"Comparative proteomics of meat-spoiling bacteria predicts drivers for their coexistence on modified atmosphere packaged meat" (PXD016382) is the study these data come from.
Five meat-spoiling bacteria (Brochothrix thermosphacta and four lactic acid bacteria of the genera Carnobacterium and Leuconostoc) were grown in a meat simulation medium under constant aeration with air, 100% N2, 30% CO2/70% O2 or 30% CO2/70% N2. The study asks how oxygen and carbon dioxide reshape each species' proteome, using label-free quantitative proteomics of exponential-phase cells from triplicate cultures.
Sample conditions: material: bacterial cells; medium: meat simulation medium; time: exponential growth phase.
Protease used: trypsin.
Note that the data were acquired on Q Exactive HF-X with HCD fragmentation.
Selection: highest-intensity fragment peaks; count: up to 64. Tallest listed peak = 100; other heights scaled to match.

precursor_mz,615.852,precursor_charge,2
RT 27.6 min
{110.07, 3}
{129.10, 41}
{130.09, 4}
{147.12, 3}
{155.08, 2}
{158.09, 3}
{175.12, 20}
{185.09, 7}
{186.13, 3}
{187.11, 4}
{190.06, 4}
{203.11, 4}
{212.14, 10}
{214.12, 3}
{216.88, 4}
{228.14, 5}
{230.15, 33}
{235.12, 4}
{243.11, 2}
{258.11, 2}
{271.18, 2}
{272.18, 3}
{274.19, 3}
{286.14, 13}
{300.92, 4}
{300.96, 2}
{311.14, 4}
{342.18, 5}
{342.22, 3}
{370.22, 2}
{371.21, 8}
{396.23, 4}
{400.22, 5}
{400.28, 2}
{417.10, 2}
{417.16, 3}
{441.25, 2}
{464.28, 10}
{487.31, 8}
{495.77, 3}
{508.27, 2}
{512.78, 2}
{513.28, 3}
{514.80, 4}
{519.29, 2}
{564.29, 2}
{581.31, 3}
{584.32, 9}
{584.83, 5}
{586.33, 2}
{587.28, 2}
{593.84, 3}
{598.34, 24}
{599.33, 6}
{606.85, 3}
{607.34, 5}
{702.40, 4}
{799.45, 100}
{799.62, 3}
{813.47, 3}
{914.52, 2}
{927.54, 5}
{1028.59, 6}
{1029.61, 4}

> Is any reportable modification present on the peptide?
No, none to report.

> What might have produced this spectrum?
TTTKPSLNNVR
Confidence: 0.99

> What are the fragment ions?
158.09 y1-NH3, 175.12 y1, 185.09 b2-H2O, 186.13 NV-CO internal, 203.11 b2, 212.14 TK-H2O internal, 214.12 NV internal, 228.14 LN internal, 230.15 TK internal, 274.19 y2, 286.14 b3-H2O, 342.18 LNN internal, 371.21 y3-NH3, 400.22 y7²⁺, 441.25 LNNV internal, 464.28 y8²⁺, 514.80 y9²⁺, 598.34 y5-NH3, 606.85 prec-H2O²⁺, 607.34 prec-NH3²⁺, 702.40 y6, 799.45 y7, 927.54 y8, 1028.59 y9

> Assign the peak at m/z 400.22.
Peak m/z 400.22 -> y7²⁺: the last 7 residues (PSLNNVR), charge 2+.